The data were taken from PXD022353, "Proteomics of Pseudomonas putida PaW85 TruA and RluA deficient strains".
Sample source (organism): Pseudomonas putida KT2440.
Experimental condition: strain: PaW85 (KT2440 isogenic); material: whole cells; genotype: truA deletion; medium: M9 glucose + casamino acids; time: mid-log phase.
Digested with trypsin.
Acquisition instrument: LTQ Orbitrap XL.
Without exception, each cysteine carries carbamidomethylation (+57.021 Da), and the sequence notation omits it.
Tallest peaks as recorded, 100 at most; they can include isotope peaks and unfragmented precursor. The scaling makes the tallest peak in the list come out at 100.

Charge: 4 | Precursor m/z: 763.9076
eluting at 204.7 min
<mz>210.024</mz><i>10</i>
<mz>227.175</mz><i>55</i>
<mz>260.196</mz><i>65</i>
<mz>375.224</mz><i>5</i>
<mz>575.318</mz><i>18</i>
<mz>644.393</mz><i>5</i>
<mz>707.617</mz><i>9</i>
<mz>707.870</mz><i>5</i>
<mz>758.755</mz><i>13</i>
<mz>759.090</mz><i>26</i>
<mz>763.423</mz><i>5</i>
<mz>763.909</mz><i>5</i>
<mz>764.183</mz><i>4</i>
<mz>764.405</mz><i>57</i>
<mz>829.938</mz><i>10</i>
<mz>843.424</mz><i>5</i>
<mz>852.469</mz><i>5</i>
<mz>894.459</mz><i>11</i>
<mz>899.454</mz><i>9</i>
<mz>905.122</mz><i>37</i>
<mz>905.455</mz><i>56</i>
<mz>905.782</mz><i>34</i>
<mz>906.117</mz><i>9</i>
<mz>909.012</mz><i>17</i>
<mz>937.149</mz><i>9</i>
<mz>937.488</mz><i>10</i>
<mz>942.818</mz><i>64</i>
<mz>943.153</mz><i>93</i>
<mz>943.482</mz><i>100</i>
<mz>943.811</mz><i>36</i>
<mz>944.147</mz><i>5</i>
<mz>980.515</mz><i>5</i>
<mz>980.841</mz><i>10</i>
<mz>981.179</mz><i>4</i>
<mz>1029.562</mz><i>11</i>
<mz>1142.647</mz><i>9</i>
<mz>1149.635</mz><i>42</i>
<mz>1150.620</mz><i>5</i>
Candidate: LLIGEHTKEMLECDLKIEQQGLVDLK
Match confidence: good
Calculated mass: 3051.5984 Da
Backbone bonds with an ion: 10 of 25
Protein: Bacterioferritin (bfr-II, Q88NX1)
Position in protein: 77-102
Species: Pseudomonas putida
Measured neutral mass: 3051.601 Da
Marked peaks: b2 = 227.175; y2 = 260.196; y3 = 375.224; y6 = 644.393; precursor^4 = 763.909; y14^2 = 829.938; y15^2 = 894.459; y23^3 = 905.122; y23^3+i = 905.455; y23^3+2i = 905.782; y23^3+3i = 906.117; y24^3 = 942.818; y24^3+i = 943.153; y24^3+2i = 943.482; y24^3+3i = 943.811; y25^3 = 980.515; y25^3+i = 980.841; y25^3+2i = 981.179; y9 = 1029.562; y10 = 1142.647